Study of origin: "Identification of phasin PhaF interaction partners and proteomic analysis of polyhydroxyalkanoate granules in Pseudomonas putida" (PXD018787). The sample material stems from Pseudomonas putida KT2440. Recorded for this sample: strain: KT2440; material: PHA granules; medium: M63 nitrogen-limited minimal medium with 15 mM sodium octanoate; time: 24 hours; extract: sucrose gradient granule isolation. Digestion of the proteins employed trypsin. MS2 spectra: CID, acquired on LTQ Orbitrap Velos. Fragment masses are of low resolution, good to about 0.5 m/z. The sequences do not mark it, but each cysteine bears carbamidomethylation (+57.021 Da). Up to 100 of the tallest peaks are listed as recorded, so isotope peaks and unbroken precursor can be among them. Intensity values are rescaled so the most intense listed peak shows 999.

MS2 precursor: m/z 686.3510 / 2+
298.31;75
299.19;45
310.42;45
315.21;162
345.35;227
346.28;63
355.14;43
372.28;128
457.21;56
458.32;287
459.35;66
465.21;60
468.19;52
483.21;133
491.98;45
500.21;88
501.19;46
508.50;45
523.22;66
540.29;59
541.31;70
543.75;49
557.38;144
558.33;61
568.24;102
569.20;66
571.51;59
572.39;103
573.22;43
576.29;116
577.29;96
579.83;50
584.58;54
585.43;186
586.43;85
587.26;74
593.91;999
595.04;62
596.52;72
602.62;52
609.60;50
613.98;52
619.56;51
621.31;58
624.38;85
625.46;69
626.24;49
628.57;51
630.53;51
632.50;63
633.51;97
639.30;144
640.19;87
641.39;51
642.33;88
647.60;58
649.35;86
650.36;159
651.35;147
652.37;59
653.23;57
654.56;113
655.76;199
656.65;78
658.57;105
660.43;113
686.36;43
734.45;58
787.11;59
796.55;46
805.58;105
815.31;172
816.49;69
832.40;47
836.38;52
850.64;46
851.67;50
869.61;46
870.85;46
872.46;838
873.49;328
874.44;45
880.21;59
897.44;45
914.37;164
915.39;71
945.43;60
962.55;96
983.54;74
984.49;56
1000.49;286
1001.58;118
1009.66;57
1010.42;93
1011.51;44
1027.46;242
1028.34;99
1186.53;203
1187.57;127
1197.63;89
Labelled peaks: 345.35: y3, 458.32: y4, 557.38: y5, 872.46: y8, 1000.49: y9, 1186.53: y10, 593.91: y10++, 372.28: b3, 500.21: b4, 815.31: b7, 914.37: b8, 1027.46: b9, 1197.63: b11, 983.54: y9-NH3, 355.14: b3-NH3, 483.21: b4-NH3, 897.44: b8-NH3, 1010.42: b9-NH3, 459.35: y4 iso1, 558.33: y5 iso1, 816.49: b7 iso1, 873.49: y8 iso1, 915.39: b8 iso1, 984.49: y9-NH3 iso1, 1001.58: y9 iso1, 1011.51: b9-NH3 iso1, 1028.34: b9 iso1, 1187.57: y10 iso1
Candidates, best first:
- GQWQGEEVIGLR (confidence 0.99)
Calculated monoisotopic mass: 1370.6943 Da
Error: -5.0 ppm
Backbone bonds with an ion: 7 of 11
Source protein: Acyl-coenzyme A dehydrogenase (fadE, Q88LN6)
Residues: 264-275
Order taken from the database: G1-Q2, G5-E7, G10-L11